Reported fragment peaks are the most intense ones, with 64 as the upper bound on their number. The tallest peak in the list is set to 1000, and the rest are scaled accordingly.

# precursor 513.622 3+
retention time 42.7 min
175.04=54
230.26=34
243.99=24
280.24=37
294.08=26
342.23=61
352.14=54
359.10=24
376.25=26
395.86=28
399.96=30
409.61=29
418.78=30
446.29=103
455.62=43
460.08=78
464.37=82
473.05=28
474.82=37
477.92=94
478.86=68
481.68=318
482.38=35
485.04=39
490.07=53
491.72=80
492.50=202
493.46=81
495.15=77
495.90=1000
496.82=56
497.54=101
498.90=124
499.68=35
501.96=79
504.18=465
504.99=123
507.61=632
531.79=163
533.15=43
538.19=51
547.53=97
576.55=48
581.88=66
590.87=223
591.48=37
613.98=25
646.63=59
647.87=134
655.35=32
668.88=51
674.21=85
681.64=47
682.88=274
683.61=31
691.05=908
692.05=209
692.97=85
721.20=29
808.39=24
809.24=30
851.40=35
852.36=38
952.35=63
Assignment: (tmt)-K(tmt)SGSTSSSPSR (99%)
Modified residues: a TMT 6/10/11-plex tag on the N-terminus and a TMT 6/10/11-plex tag on K1
Calculated mass: 1537.8466 Da
Precursor neutral mass: 1537.844 Da
Order not fixed by the main ion series: S2-G3, S4-S6, P9-S10
Marked peaks:
175.04=54 [y1]
230.26=34 [none]
243.99=24 [none]
280.24=37 [none]
294.08=26 [none]
342.23=61 [none]
352.14=54 [none]
359.10=24 [y3]
376.25=26 [none]
395.86=28 [none]
399.96=30 [none]
409.61=29 [none]
418.78=30 [none]
446.29=103 [y4]
455.62=43 [none]
460.08=78 [none]
464.37=82 [none]
473.05=28 [none]
474.82=37 [none]
477.92=94 [none]
478.86=68 [none]
481.68=318 [none]
482.38=35 [none]
485.04=39 [none]
490.07=53 [none]
491.72=80 [none]
492.50=202 [none]
493.46=81 [none]
495.15=77 [none]
495.90=1000 [none]
496.82=56 [none]
497.54=101 [none]
498.90=124 [none]
499.68=35 [none]
501.96=79 [none]
504.18=465 [b6++]
504.99=123 [none]
507.61=632 [parent-H2O+++]
531.79=163 [none]
533.15=43 [y5]
538.19=51 [none]
547.53=97 [b7++]
576.55=48 [none]
581.88=66 [none]
590.87=223 [b8++]
591.48=37 [none]
613.98=25 [none]
646.63=59 [none]
647.87=134 [none]
655.35=32 [none]
668.88=51 [none]
674.21=85 [none]
681.64=47 [none]
682.88=274 [b10++]
683.61=31 [none]
691.05=908 [none]
692.05=209 [none]
692.97=85 [none]
721.20=29 [none]
808.39=24 [y8]
809.24=30 [none]
851.40=35 [none]
852.36=38 [none]
952.35=63 [y10]

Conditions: Sample: Rattus norvegicus. The sample: strain: Han Wistar (RjHan:WI); time: 12 weeks on diet; diet: CDAA and CSAA animals mixed in one TMT plex. Digestion was done with trypsin. How were the spectra acquired? On Orbitrap Fusion Lumos, using CID. MS2 resolution: low (0.5 m/z tolerance).